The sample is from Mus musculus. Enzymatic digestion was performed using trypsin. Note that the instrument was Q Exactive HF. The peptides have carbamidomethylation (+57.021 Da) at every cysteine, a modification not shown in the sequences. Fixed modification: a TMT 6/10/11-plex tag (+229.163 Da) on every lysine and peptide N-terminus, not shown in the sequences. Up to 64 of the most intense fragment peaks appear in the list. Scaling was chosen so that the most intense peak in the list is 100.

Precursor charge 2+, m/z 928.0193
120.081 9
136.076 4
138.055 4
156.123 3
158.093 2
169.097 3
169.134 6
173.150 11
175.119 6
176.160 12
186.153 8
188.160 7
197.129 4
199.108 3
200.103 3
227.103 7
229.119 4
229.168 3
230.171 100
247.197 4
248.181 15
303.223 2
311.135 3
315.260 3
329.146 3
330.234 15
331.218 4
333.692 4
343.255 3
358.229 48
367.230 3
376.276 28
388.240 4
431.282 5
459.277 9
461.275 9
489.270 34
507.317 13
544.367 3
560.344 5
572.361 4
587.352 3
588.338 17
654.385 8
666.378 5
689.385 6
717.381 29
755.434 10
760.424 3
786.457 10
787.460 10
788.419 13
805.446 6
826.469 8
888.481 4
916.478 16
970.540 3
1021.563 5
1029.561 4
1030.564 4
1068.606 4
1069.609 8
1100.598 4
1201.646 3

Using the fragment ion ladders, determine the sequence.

The neutral mass is 1854.024 Da for the 2+ precursor at m/z 928.0193.

y ladder from the C-terminus, baseline water + proton = 19.018:
y1 376.276: +357.258 = K(+229.16)
y2 507.317: +131.041 = M
y3 654.385: +147.068 = F
y4 755.434: +101.049 = T
y5 826.469: +71.035 = A
Remainder from the last y ion to MH+: 1028.56 = a gap (residues unknown)

The b series goes from the N-terminus, and its starting value is a proton (1.007):
b1 358.229: +357.222 = Q with the terminal +229.16
b2 489.270: +131.041 = M
b3 588.338: +99.068 = V
b4 717.381: +129.043 = E
b5 788.419: +71.038 = A
b6 916.478: +128.059 = Q
b7 1029.561: +113.083 = L/I
b8 1100.598: +71.037 = A
b9 1201.646: +101.048 = T
End of the b ladder to MH+ - H2O: 635.37 = a gap (residues unknown)

Peptide: QMVEAQLATFMK | calculated mass: 1854.015 Da. The steps do not tell L from I, so the letters chosen there are not shown by the ladders.

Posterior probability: 0.99
Fragment ions:
  376.276 y1
  507.317 y2
  654.385 y3
  755.434 y4
  826.469 y5
  358.229 b1
  489.270 b2
  588.338 b3
  717.381 b4
  788.419 b5
  916.478 b6
  1029.561 b7
  1100.598 b8
  1201.646 b9
  330.234 a1
  461.275 a2
  560.344 a3
  689.385 a4
  760.424 a5
  888.481 a6
  200.103 internal AQ
  229.119 internal VE
  311.135 internal EAQ-H2O
  329.146 internal EAQ
  120.081 imm(F)
  230.171 cleaved tag
  1030.564 b7 isotope
Likely interfering peptide: TGAIVDVPVGEELLGR (2+), giving y1 175.119, b2 388.240, b3 459.277, b4 572.361, y5 587.352, b6 786.457, y10 1068.606